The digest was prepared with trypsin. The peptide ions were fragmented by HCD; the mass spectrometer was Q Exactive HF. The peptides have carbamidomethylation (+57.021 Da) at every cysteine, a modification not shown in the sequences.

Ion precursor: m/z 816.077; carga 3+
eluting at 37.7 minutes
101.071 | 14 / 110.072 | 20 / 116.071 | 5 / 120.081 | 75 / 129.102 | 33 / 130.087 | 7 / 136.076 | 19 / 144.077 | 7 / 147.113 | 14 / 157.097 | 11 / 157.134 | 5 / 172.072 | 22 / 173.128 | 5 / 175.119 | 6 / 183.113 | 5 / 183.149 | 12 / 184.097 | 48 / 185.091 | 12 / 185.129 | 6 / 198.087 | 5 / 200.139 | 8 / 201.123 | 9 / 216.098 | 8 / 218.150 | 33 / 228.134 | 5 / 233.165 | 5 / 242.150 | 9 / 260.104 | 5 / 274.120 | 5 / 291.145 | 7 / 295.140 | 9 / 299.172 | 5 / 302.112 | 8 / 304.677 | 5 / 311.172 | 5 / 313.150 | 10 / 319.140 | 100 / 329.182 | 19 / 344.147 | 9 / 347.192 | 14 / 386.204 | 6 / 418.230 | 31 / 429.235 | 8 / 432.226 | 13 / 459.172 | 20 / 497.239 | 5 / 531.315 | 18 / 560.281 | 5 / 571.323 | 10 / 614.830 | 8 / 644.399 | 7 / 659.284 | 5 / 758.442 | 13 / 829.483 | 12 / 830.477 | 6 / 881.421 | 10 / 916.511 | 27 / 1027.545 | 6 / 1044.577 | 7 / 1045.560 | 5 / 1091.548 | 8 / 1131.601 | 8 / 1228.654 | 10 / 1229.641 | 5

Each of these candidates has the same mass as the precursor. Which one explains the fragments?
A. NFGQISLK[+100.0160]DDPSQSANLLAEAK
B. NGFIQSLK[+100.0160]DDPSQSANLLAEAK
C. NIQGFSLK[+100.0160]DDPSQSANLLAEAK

Result: B, NGFIQSLK[+100.0160]DDPSQSANLLAEAK. Ion matches (b and y): 15 for A, 17 for B and 15 for C.

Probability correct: 99%
Annotated peaks:
101.071	immonium Q
120.081	immonium F
129.102	y1-H2O
130.087	y1-NH3
144.077	a2
147.113	y1
157.097	int PS-CO
157.134	int LA-CO
172.072	b2
185.091	int PS
185.129	int LA
198.087	int QS-H2O
200.139	y2-H2O
201.123	y2-NH3
216.098	int QS
218.150	y2
228.134	int NL
242.150	int IQ
291.145	a3
295.140	int PSQ-H2O
299.172	int ANL
302.112	b3-NH3
313.150	int PSQ
319.140	b3
329.182	y3-H2O
344.147	int K[+100.0160]D
347.192	y3
386.204	int SANL
418.230	y4
429.235	int SLK[+100.0160]
432.226	b4
459.172	int K[+100.0160]DD
531.315	y5
560.281	b5
614.830	y12²⁺
644.399	y6
758.442	y7
829.483	y8
916.511	y9
1027.545	y10-NH3
1044.577	y10
1131.601	y11
1228.654	y12